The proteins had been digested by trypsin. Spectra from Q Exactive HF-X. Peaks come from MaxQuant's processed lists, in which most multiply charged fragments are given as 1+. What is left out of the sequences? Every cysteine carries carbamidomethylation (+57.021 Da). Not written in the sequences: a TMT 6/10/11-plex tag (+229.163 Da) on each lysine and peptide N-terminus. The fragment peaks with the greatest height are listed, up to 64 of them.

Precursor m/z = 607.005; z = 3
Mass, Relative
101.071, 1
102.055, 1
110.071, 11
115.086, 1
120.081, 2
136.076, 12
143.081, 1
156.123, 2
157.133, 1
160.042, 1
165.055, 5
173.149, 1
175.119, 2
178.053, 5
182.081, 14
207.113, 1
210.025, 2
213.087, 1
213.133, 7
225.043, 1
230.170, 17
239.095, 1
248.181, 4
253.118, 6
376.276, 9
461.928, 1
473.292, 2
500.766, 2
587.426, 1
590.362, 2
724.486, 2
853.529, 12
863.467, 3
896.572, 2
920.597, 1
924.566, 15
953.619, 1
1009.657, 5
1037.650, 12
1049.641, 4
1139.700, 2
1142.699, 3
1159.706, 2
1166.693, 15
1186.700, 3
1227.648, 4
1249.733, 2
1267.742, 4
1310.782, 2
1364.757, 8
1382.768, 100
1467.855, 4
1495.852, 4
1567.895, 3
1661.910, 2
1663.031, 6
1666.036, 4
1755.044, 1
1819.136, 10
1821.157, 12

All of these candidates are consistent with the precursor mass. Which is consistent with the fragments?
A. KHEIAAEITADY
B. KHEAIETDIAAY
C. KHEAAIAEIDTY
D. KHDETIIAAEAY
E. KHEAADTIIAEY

B, which is KHEAIETDIAAY. Matched b and y ions: 5 for A, 11 for B, 6 for C, 4 for D and 5 for E.

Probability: 99%
Ions assigned: [(1382.77, "b8"), (230.17, "cleaved tag"), (924.57, "b4"), (1166.69, "b6"), (182.08, "y1"), (1037.65, "b5"), (136.08, "Imm-Y"), (853.53, "b3"), (110.07, "Imm-H"), (1364.76, "b8-H2O"), (253.12, "y2"), (1009.66, "a5"), (1495.85, "b9"), (1467.86, "a9"), (1267.74, "b7"), (1249.73, "b7-H2O"), (724.49, "b2"), (896.57, "a4"), (102.06, "Imm-E"), (143.08, "AA internal"), (115.09, "AA-CO internal"), (587.43, "b1")]